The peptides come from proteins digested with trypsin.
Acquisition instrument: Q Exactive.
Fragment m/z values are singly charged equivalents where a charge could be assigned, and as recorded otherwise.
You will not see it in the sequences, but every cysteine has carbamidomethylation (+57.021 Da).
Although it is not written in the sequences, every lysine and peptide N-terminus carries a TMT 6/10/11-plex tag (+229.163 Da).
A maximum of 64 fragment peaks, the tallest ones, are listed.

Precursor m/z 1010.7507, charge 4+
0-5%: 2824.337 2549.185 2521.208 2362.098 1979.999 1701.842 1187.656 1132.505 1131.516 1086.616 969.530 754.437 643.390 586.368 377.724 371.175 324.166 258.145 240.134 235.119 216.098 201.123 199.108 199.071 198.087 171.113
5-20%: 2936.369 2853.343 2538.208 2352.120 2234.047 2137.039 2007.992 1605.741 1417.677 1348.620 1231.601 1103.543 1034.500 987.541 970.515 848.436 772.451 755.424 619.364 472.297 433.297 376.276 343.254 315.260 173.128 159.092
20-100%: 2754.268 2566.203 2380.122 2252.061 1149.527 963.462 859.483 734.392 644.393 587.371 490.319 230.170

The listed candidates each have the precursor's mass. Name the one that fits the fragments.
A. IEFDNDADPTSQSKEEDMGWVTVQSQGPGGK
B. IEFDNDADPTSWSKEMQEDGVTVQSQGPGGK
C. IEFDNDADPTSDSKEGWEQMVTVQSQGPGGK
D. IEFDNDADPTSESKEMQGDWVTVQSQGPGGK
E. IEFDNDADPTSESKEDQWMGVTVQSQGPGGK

E: IEFDNDADPTSESKEDQWMGVTVQSQGPGGK. Matched b and y ions: 21 for A, 20 for B, 20 for C, 22 for D and 25 for E.

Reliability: 0.99
Peak annotations: Imm-W (159.092); internal PT-CO (171.113); internal VT-CO (173.128); internal QS-H2O (198.087); internal PT (199.108); internal VT (201.123); internal QS (216.098); tag ion (230.170); internal GVT-H2O (240.134); internal GVT (258.145); a1 (315.260); b1 (343.254); y1 (376.276); y2 (433.297); b2 (472.297); y3 (490.319); y4 (587.371); b3 (619.364); y5 (644.393); b4 (734.392); y6-NH3 (755.424); y6 (772.451); b5 (848.436); y7 (859.483); b6 (963.462); y8-H2O (969.530); y8-NH3 (970.515); y8 (987.541); b7 (1034.500); y9 (1086.616); b8-H2O (1131.516); b8-NH3 (1132.505); b8 (1149.527); y10 (1187.656); a14 (1979.999); b14 (2007.992); b15 (2137.039); b16-H2O (2234.047); b16 (2252.061); a17 (2352.120); b17-H2O (2362.098); b17 (2380.122); a18 (2538.208); b18-NH3 (2549.185); b18 (2566.203); b20 (2754.268); b21 (2853.343); b22-H2O (2936.369)